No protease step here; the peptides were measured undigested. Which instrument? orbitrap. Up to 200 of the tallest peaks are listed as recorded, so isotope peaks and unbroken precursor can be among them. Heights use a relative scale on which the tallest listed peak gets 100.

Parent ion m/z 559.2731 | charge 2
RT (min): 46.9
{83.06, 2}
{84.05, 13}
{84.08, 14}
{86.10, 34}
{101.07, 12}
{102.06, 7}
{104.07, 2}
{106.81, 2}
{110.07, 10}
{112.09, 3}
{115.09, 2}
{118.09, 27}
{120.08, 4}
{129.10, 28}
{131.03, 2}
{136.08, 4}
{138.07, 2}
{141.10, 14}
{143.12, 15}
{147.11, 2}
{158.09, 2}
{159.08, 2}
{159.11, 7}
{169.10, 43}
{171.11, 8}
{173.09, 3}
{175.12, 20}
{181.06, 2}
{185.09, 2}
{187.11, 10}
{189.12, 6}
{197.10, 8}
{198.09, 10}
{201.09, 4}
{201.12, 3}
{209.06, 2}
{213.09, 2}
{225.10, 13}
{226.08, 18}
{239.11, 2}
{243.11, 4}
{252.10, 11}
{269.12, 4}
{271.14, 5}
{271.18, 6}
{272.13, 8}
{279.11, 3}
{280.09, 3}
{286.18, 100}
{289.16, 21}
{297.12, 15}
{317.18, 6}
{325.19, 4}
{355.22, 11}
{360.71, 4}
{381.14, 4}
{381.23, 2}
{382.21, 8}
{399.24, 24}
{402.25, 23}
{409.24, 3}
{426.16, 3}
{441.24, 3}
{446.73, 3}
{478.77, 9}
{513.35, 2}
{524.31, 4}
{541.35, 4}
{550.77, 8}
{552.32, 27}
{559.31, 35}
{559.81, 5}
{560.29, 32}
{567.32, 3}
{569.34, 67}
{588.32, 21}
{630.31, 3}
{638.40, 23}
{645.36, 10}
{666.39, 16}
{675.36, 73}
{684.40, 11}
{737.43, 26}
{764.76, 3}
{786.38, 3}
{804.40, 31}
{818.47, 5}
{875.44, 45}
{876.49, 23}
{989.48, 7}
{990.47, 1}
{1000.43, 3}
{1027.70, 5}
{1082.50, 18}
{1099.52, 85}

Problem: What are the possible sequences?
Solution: QNAESWINR
Confidence: near certain

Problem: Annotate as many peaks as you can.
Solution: 675.36 [y5], 875.44 [y7], 86.10 [imm L/I], 804.40 [y6], 402.25 [y3], 588.32 [y4], 289.16 [y2], 175.12 [y1], 226.08 [b2-NH3], 297.12 [b3-NH3], 84.05 [imm E-H2O], 225.10 [b2-H2O], 101.07 [a1], 272.13 [y2-NH3], 989.48 [y8], 102.06 [imm E], 243.11 [b2], 426.16 [b4-NH3], 786.38 [y6-H2O], 112.09 [imm R-NH3], 158.09 [y1-NH3], 990.47 [y8+i]

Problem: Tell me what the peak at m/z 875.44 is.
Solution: m/z 875.44, ion y7, the last 7 residues (AESWINR), charge 1+.

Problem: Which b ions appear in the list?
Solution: b2.